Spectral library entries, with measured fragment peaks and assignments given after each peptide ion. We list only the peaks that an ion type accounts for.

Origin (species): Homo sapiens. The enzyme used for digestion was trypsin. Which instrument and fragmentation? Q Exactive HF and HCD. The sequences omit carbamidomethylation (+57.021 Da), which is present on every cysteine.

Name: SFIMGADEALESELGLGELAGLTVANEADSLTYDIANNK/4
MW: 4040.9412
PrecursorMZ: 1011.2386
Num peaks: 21
300.156 19 internal ELG
348.194 46 b3+
375.200 30 y3+
446.237 53 y4+
559.322 24 y5+
674.347 40 y6+
837.407 56 y7+
904.377 19 b9-H2O+
938.458 100 y8+
1035.478 22 b10+
1051.542 29 y9+
1138.582 43 y10+
1164.531 38 b11+
1253.606 50 y11+
1324.640 48 y12+
1362.578 20 b13-H2O+
1380.602 18 b13+
1453.672 21 y13+
1550.709 33 b15+
1567.733 36 y14+
1638.761 43 y15+
Est. probability: 0.99